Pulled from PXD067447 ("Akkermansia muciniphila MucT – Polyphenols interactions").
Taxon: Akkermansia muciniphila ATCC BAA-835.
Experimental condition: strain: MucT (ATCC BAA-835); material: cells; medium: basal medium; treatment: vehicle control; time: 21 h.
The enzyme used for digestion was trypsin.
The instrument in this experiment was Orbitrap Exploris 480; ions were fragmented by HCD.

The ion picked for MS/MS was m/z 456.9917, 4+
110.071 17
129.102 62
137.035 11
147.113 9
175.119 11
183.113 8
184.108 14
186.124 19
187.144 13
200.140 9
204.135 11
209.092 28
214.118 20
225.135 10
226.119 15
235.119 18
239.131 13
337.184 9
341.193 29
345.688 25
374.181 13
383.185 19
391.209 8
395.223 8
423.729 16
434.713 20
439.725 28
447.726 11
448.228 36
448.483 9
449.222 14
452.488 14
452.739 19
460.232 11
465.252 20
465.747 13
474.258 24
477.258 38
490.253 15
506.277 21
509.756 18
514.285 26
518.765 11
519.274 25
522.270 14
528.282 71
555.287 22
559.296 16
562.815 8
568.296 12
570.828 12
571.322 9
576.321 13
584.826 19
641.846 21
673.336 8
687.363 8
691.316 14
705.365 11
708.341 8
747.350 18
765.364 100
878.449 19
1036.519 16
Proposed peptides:
  NKPHVNVGTIGH[Oxidation]VDHGK, probable, 90%
Modifications: oxidation on H12; Elemental formula: C78H125N27O24; Monoisotopic mass: 1823.9391 Da; Precursor mass error: -0.8 ppm; Backbone bonds with an ion: 13 of 16; From protein: Elongation factor Tu (tuf, B2UQY9); Species: Akkermansia muciniphila; Residues whose order the peaks leave open: N1-K2, P3-H4, V13-D14
Peak identities:
ion	m/z
y7	765.364
y15(3+)	528.282
y1-H2O	129.102
b4	477.258
PHVN internal	448.228
y3	341.193
y8(2+)	439.725
b6(2+)	345.688
b9(2+)	474.258
y5	555.287
VN internal	214.118
b9-H2O(2+)	465.252
y7(2+)	383.185
y8	878.449
prec-NH3(4+)	452.739
y2-H2O	186.124
y10-H2O(2+)	509.756
PH internal	235.119
y7-H2O	747.350
immonium H	110.071
b8(2+)	423.729
b5-NH3	559.296
y10	1036.519
b2-NH3	226.119
y9(2+)	490.253
prec-H2O(4+)	452.488
y6-NH3	691.316
y7-H2O(2+)	374.181
b9-NH3(2+)	465.747
b5	576.321
b4(2+)	239.131
y11(2+)	568.296
y10(2+)	518.765
y2	204.135
b4-NH3	460.232
b2-H2O	225.135
y1	147.113
b7(2+)	395.223
b6-NH3	673.336
y6	708.341